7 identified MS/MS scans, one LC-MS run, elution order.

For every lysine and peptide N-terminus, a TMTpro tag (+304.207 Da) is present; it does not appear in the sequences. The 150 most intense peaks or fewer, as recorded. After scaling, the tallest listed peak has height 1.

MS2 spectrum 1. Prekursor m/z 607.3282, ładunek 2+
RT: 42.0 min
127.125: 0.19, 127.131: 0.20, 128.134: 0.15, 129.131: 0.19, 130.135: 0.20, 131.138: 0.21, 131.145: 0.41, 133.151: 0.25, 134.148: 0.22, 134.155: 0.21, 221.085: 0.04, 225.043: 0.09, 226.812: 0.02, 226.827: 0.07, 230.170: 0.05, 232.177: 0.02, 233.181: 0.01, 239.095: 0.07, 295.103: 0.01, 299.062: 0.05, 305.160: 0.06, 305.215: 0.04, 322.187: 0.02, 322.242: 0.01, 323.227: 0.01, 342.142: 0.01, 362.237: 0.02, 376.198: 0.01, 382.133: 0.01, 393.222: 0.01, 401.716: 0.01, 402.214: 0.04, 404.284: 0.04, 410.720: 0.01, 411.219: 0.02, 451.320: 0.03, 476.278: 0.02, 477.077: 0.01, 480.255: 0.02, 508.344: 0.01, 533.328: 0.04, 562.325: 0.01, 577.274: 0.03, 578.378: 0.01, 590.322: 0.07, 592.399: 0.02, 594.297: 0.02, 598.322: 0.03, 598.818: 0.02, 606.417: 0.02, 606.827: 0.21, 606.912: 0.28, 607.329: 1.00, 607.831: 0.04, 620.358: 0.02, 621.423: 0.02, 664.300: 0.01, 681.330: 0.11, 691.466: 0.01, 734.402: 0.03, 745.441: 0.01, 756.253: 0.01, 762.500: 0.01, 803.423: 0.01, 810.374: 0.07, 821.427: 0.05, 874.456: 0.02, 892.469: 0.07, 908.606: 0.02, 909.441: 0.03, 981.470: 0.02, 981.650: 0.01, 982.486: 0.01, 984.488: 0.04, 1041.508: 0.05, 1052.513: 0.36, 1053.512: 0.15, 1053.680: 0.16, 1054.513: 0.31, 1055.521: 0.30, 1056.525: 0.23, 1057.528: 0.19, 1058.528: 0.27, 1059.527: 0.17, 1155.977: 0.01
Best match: VESNSAFR (99%)
Elemental formula: C46[13C]7H85N13[15N]2O17; Backbone bonds with an ion: 6 of 7; Protein match: Tetratricopeptide repeat protein (Bd0831, Q6MPL8); Taxon: Bdellovibrio bacteriovorus; Residues the ladder does not order: F7-R8
Ion assignments:
127.125 → tag reporter
127.131 → tag reporter
128.134 → tag reporter
129.131 → tag reporter
130.135 → tag reporter
131.138 → tag reporter
131.145 → tag reporter
133.151 → tag reporter
134.148 → tag reporter
134.155 → tag reporter
305.160 → y2-NH3
305.215 → cleaved tag
322.187 → y2
376.198 → y3-NH3
393.222 → y3
404.284 → b1
480.255 → y4
533.328 → b2
577.274 → y5-NH3
594.297 → y5
598.322 → p-H2O++
607.329 → p++
607.831 → p++ M+1
620.358 → b3
664.300 → y6-NH3
681.330 → y6
734.402 → b4
803.423 → b5-H2O
810.374 → y7
821.427 → b5
874.456 → b6-H2O
892.469 → b6

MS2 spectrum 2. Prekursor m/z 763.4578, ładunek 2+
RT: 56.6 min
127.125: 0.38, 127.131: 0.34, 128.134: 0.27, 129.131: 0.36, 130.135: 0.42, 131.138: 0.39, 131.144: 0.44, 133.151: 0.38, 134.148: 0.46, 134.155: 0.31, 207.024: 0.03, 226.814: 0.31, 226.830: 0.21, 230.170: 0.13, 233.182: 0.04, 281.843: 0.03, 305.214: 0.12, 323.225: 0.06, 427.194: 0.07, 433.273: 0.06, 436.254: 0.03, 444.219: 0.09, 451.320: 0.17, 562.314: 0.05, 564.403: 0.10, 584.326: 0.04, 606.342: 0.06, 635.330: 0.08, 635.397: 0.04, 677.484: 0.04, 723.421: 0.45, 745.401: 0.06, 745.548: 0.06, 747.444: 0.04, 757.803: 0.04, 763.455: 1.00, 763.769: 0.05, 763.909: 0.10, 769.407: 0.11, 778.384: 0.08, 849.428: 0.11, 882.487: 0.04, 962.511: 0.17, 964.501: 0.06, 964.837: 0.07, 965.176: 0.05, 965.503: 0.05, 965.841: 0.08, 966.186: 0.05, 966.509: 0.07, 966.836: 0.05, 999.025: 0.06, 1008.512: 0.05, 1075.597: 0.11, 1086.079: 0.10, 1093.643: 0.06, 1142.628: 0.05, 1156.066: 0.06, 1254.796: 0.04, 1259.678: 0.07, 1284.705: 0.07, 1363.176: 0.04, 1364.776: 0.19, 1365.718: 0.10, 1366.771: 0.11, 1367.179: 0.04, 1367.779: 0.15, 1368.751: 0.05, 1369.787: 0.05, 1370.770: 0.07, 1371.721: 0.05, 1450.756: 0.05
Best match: QESEALLK (98%)
Elemental formula: C55[13C]14H118N12[15N]4O21; Backbone bonds with an ion: 6 of 7; Protein match: Large Ala/Glu-rich protein (Bd1169, Q6MNR9); Taxon: Bdellovibrio bacteriovorus; Residues the ladder does not order: S3-E4
Ion assignments:
127.125 → tag reporter
127.131 → tag reporter
128.134 → tag reporter
129.131 → tag reporter
130.135 → tag reporter
131.138 → tag reporter
131.144 → tag reporter
133.151 → tag reporter
134.148 → tag reporter
134.155 → tag reporter
305.214 → cleaved tag
433.273 → b1
451.320 → y1
562.314 → b2
564.403 → y2
677.484 → y3
763.455 → p++
778.384 → b4
849.428 → b5
962.511 → b6
1075.597 → b7
1093.643 → y7
Looks chimeric with: TEAYIPPREQIPGEQYKPGDR, charge 4, m/z 763.91; its peaks: y4 444.219, b3 606.342, b4 769.407, b5 882.487, y10 1450.756

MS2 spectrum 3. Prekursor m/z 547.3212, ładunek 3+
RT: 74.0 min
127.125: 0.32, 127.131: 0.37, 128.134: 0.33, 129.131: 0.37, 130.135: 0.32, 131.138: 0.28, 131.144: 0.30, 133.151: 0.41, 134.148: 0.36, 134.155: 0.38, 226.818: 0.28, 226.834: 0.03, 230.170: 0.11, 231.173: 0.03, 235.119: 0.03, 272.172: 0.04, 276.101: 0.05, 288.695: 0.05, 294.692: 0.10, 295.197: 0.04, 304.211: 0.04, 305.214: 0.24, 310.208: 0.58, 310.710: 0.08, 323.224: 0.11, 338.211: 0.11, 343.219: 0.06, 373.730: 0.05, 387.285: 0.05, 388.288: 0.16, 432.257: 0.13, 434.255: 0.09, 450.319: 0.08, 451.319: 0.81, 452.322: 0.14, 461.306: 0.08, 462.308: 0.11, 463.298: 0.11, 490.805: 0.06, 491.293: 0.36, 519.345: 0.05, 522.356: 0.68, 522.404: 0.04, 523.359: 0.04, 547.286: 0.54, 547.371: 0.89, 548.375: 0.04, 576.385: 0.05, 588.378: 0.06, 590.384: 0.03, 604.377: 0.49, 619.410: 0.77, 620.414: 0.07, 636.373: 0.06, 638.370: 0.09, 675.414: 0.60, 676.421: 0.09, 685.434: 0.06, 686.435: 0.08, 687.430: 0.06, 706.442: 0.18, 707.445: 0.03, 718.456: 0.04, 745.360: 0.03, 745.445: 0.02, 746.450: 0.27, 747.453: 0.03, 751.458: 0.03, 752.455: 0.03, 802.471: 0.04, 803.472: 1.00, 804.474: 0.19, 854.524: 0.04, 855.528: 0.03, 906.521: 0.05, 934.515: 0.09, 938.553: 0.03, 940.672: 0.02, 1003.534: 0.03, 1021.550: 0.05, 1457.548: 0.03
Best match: WLAAGMSPAK (99%)
Elemental formula: C63[13C]14H124N14[15N]4O18S; Backbone bonds with an ion: 9 of 9; Protein match: ADP-L-glycero-D-manno-heptose-6-epimerase (rfaD, Q6MHK5); Taxon: Bdellovibrio bacteriovorus; Residues the ladder does not order: none
Ion assignments:
127.125 → tag reporter
127.131 → tag reporter
128.134 → tag reporter
129.131 → tag reporter
130.135 → tag reporter
131.138 → tag reporter
131.144 → tag reporter
133.151 → tag reporter
134.148 → tag reporter
134.155 → tag reporter
276.101 → internal GMS
305.214 → cleaved tag
310.208 → y3++
310.710 → y3++ M+1
451.319 → y1
452.322 → y1 M+1
463.298 → a1
491.293 → b1
522.356 → y2
523.359 → y2 M+1
576.385 → a2
604.377 → b2
619.410 → y3
620.414 → y3 M+1
675.414 → b3
676.421 → b3 M+1
706.442 → y4
707.445 → y4 M+1
718.456 → a4
746.450 → b4
747.453 → b4 M+1
803.472 → b5
804.474 → b5 M+1
906.521 → a6
934.515 → b6
1003.534 → b7-H2O
1021.550 → b7

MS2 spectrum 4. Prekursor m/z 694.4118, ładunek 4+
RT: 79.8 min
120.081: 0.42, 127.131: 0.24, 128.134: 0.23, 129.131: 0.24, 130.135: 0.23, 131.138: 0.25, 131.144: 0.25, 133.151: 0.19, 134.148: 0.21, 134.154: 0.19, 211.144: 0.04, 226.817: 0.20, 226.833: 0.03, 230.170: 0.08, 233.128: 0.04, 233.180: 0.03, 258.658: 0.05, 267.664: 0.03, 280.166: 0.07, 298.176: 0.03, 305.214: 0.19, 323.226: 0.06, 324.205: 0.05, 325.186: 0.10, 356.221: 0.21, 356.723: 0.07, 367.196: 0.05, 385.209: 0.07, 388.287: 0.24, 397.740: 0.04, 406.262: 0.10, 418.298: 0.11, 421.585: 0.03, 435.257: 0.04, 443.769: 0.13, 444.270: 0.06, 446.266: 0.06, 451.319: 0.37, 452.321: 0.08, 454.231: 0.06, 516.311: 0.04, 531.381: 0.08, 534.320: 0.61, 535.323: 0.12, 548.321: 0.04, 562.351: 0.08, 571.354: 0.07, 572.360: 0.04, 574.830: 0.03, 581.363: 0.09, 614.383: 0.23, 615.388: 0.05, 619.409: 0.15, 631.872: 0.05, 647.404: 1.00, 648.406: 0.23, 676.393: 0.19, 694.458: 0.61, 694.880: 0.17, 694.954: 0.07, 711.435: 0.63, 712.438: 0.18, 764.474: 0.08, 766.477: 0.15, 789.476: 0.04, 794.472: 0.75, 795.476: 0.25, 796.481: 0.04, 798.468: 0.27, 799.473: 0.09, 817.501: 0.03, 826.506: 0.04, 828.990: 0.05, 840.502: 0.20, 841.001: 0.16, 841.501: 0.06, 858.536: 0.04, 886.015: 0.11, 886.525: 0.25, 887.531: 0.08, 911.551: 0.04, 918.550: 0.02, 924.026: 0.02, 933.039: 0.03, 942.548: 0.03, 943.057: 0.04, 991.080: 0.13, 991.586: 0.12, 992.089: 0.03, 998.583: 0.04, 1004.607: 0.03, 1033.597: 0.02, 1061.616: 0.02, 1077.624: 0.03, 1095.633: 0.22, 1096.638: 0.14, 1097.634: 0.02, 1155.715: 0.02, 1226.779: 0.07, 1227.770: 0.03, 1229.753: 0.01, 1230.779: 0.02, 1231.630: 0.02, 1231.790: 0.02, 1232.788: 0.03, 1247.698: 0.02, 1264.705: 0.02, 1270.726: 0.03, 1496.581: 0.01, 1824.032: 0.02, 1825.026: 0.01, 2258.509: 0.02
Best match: TQLFPLNEKPSLSPYK (99%)
Elemental formula: C111[13C]21H211N23[15N]6O34; Backbone bonds with an ion: 15 of 15; Protein match: Uncharacterized protein (Bd2386, Q6MKK2); Taxon: Bdellovibrio bacteriovorus; Residues the ladder does not order: none
Ion assignments:
120.081 → Imm-F
127.131 → tag reporter
128.134 → tag reporter
129.131 → tag reporter
130.135 → tag reporter
131.138 → tag reporter
131.144 → tag reporter
133.151 → tag reporter
134.148 → tag reporter
134.154 → tag reporter
211.144 → internal PL
280.166 → internal PSL-H2O
298.176 → internal PSL
305.214 → cleaved tag
325.186 → internal PLN
356.221 → y3++
356.723 → y3++ M+1
385.209 → internal PSLS
406.262 → b1
451.319 → y1
452.321 → y1 M+1
454.231 → internal PLNE
516.311 → b2-H2O
534.320 → b2
535.323 → b2 M+1
548.321 → y7++
562.351 → internal EK
614.383 → y2
615.388 → y2 M+1
619.409 → a3
647.404 → b3
648.406 → b3 M+1
676.393 → internal NEK
711.435 → y3
712.438 → y3 M+1
764.474 → y8++
766.477 → a4
789.476 → internal LNEK
794.472 → b4
795.476 → b4 M+1
796.481 → b4 M+2
798.468 → y4
799.473 → y4 M+1
828.990 → y9++
840.502 → b9++
841.001 → b9++ M+1
841.501 → b9++ M+2
886.015 → y10++
886.525 → internal PLNEK
887.531 → internal PLNEK M+1
911.551 → y5
924.026 → b11-NH3++
942.548 → y11++
943.057 → y11++ M+1
991.080 → y12++
991.586 → y12++ M+1
992.089 → y12++ M+2
998.583 → y6
1004.607 → b6
1077.624 → y7-H2O
1095.633 → y7
1096.638 → y7 M+1
1097.634 → y7 M+2
1247.698 → b8

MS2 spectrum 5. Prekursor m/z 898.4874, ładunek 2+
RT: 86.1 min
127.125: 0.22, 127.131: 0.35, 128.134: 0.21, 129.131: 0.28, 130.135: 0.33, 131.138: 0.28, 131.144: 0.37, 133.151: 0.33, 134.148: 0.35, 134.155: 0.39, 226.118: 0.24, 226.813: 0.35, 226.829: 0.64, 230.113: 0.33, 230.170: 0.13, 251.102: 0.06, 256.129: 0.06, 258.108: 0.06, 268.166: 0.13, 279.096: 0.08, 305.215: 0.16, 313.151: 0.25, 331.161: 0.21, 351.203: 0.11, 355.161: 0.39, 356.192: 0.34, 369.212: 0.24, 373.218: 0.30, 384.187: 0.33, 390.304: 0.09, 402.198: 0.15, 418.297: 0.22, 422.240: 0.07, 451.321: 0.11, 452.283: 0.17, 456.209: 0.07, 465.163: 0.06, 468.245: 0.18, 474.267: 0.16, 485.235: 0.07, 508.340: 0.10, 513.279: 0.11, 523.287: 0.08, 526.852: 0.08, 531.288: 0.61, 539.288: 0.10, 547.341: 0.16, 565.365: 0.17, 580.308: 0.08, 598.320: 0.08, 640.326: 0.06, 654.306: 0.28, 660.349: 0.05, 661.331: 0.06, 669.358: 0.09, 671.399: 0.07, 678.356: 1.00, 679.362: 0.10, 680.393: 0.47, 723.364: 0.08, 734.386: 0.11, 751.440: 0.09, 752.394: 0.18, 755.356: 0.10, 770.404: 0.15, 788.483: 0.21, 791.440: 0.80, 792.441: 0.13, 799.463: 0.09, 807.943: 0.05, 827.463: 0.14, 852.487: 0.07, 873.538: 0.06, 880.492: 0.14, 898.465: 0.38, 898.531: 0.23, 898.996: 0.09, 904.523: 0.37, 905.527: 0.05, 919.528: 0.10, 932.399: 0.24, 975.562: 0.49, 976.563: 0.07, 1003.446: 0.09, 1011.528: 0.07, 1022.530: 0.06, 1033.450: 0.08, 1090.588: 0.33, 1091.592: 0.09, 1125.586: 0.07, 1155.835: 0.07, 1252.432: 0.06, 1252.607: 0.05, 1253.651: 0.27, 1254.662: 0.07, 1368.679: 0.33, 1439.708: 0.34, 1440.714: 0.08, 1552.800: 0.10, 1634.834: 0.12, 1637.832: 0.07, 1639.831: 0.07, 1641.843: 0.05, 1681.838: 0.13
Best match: FLWEMNYGK (90%)
Elemental formula: C73[13C]14H128N14[15N]4O20S; Backbone bonds with an ion: 8 of 8; Protein match: Aminoglycoside phosphotransferase domain-containing protein (Bd0154, Q6MRD4); Taxon: Bdellovibrio bacteriovorus; Residues the ladder does not order: none
Ion assignments:
127.125 → tag reporter
127.131 → tag reporter
128.134 → tag reporter
129.131 → tag reporter
130.135 → tag reporter
131.138 → tag reporter
131.144 → tag reporter
133.151 → tag reporter
134.148 → tag reporter
134.155 → tag reporter
305.215 → cleaved tag
451.321 → y1
452.283 → b1
508.340 → y2
565.365 → b2
671.399 → y3
751.440 → b3
852.487 → a4
880.492 → b4
1011.528 → b5
1125.586 → b6

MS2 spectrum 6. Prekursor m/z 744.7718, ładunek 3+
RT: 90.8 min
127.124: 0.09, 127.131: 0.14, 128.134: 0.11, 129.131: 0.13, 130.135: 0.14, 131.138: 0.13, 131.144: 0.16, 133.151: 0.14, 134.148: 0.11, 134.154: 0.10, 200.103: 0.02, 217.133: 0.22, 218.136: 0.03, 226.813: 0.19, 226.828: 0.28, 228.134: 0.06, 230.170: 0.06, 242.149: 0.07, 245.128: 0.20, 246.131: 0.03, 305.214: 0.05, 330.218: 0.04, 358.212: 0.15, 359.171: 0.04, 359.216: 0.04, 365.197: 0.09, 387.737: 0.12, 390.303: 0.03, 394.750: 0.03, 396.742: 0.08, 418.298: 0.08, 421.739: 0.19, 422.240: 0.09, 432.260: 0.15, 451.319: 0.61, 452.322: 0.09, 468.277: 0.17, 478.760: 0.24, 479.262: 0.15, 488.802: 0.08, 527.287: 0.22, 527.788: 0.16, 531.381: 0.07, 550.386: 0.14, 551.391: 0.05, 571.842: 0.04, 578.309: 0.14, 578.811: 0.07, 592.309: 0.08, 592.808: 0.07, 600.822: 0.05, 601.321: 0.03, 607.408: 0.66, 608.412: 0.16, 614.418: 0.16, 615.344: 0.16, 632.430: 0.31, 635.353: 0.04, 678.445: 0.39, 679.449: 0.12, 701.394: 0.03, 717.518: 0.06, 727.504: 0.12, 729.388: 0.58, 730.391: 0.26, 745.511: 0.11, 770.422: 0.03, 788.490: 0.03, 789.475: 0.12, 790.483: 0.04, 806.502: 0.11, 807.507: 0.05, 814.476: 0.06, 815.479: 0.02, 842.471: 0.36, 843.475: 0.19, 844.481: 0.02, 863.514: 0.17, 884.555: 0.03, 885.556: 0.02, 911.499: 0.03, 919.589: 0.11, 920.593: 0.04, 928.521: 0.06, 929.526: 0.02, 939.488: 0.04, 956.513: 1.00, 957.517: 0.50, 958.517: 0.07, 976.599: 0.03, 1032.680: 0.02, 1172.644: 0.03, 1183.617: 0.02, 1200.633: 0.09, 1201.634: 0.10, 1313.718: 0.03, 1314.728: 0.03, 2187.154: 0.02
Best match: YFNINPFILQAGVK (99%)
Elemental formula: C95[13C]14H168N20[15N]4O25; Backbone bonds with an ion: 12 of 13; Protein match: Type III pantothenate kinase (coaX, Q6MHI0); Taxon: Bdellovibrio bacteriovorus; Residues the ladder does not order: P6-F7
Ion assignments:
127.124 → tag reporter
127.131 → tag reporter
128.134 → tag reporter
129.131 → tag reporter
130.135 → tag reporter
131.138 → tag reporter
131.144 → tag reporter
133.151 → tag reporter
134.148 → tag reporter
134.154 → tag reporter
200.103 → internal QA
217.133 → internal PF-CO
218.136 → internal PF-CO M+1
228.134 → internal NI
242.149 → internal LQ
245.128 → internal PF
246.131 → internal PF M+1
305.214 → cleaved tag
358.212 → internal PFI
359.171 → internal NPF
359.216 → internal PFI M+1
451.319 → y1
452.322 → y1 M+1
468.277 → b1
550.386 → y2
551.391 → y2 M+1
607.408 → y3
608.412 → y3 M+1
615.344 → b2
678.445 → y4
679.449 → y4 M+1
701.394 → a3
729.388 → b3
730.391 → b3 M+1
789.475 → y5-NH3
790.483 → y5-NH3 M+1
806.502 → y5
807.507 → y5 M+1
814.476 → a4
815.479 → a4 M+1
842.471 → b4
843.475 → b4 M+1
844.481 → b4 M+2
919.589 → y6
920.593 → y6 M+1
928.521 → a5
929.526 → a5 M+1
939.488 → b5-NH3
956.513 → b5
957.517 → b5 M+1
958.517 → b5 M+2
1032.680 → y7
1172.644 → a7
1183.617 → b7-NH3
1200.633 → b7
1201.634 → b7 M+1
1313.718 → b8
1314.728 → b8 M+1

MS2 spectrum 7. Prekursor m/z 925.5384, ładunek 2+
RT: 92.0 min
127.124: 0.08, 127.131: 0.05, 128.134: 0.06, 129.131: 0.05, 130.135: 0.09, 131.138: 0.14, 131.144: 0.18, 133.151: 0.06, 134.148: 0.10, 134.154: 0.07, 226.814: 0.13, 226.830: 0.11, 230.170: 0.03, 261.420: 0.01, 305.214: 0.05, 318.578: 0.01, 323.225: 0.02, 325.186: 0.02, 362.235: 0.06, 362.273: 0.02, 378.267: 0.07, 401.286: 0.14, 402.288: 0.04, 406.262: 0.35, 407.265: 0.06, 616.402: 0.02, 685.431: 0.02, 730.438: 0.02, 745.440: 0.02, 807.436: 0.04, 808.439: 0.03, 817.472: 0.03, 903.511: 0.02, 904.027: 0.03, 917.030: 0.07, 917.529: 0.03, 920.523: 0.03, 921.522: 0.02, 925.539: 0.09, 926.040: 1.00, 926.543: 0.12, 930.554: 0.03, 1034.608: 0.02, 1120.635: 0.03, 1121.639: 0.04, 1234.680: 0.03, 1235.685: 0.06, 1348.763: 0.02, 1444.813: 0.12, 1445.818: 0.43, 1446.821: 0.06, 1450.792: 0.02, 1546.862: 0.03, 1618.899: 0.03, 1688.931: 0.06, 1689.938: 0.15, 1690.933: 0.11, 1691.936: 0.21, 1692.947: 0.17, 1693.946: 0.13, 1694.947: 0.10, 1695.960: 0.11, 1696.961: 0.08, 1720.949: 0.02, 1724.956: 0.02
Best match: TPLNSIIGFSDILR (99%)
Elemental formula: C78[13C]7H141N19[15N]2O24; Backbone bonds with an ion: 7 of 13; Protein match: histidine kinase (Bd3779, Q6MGY7); Taxon: Bdellovibrio bacteriovorus; Residues the ladder does not order: P2-L3, G8-D11, I12-R14
Ion assignments:
127.124 → tag reporter
127.131 → tag reporter
128.134 → tag reporter
129.131 → tag reporter
130.135 → tag reporter
131.138 → tag reporter
131.144 → tag reporter
133.151 → tag reporter
134.148 → tag reporter
134.154 → tag reporter
305.214 → cleaved tag
325.186 → internal PLN
378.267 → a1
401.286 → y3
402.288 → y3 M+1
406.262 → b1
407.265 → b1 M+1
616.402 → b3
730.438 → b4
807.436 → y7
808.439 → y7 M+1
817.472 → b5
917.030 → p-NH3++
917.529 → p-NH3++ M+1
920.523 → y8
921.522 → y8 M+1
925.539 → p++
930.554 → b6
1120.635 → y10
1234.680 → y11
1444.813 → y13

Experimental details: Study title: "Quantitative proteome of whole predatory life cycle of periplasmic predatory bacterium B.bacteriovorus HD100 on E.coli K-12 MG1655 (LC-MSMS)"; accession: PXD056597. organism=Bdellovibrio bacteriovorus HD100. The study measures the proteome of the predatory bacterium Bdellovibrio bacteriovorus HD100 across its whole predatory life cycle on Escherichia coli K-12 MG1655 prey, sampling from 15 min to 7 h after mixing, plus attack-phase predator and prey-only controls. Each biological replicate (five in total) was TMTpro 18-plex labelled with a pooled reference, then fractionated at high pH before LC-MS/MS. Conditions of this sample: strain: HD100 and K-12 MG1655; material: cell pellet; genotype: wild type; medium: Ca/HEPES buffer. Cleavage enzyme: trypsin. Note that the instrument was Orbitrap Fusion Lumos.